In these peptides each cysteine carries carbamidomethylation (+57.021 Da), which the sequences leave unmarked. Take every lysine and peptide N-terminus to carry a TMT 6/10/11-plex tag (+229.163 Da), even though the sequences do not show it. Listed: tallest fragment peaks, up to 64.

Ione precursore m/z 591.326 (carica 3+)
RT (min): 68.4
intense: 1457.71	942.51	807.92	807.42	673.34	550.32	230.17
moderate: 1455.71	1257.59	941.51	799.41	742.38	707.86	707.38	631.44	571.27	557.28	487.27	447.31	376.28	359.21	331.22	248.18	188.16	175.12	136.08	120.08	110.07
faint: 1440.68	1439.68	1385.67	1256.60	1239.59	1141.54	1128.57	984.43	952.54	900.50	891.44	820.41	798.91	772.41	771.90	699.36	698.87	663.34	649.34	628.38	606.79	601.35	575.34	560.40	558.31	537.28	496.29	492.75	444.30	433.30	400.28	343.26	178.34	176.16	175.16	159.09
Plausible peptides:
- EQADFAVEALAK with a sodium ion in place of a proton (+21.982 Da) (unlocalised), 90%
Ions assigned:
- 230.17: cleaved tag
- 550.32: y8++
- 673.34: b4
- 376.28: y1
- 120.08: imm(F)
- 331.22: a1
- 447.31: y2
- 359.21: b1
- 631.44: y4
- 707.38: y11++
- 487.27: b2
- 560.40: y3
- 698.87: y11-NH3++
- 558.31: b3
- 1141.54: b8
- 891.44: b6
- 820.41: b5

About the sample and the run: This sample is of Homo sapiens origin. Conditions of this sample: material: lower extremity artery. The proteins had been digested by trypsin. Instrument = TripleTOF 5600; fragmentation = HCD.